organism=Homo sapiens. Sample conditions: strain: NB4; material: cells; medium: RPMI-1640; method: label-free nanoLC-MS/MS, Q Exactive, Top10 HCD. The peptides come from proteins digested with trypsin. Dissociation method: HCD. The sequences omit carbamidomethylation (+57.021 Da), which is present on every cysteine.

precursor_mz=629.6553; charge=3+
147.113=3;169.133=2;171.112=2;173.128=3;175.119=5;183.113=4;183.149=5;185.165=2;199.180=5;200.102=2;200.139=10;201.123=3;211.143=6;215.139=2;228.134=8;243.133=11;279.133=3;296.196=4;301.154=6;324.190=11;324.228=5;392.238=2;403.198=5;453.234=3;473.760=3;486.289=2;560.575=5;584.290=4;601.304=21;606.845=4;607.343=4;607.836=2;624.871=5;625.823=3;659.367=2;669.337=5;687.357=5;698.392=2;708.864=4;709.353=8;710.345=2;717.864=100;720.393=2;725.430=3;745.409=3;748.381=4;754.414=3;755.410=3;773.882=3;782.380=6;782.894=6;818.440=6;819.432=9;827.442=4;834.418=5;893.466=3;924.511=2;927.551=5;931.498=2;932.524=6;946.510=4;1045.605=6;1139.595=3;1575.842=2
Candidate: (pyro)-QVLEPSFRQAFPNTNR
Probability: 90%
Close rivals: -
Formula: C84H127N25O25
Error: +0.3 ppm
Bond coverage: 7 of 15
Taxon: Homo sapiens
Precursor neutral mass: 1885.944 Da
Assigned peaks: 175.119 (y(1)), 183.113 (a(2)), 200.102 (int. QA), 215.139 (int. LE-CO), 243.133 (int. LE), 296.196 (a(3)), 301.154 (y(5) 2+), 324.190 (b(3)), 453.234 (b(4)), 601.304 (y(5)), 625.823 (y(10) 2+), 669.337 (y(11) 2+), 687.357 (int. PSFRQA), 708.864 (y(12)-H2O 2+), 709.353 (y(12)-NH3 2+), 717.864 (y(12) 2+), 748.381 (y(6)), 782.380 (y(13) 2+), 1139.595 (b(10))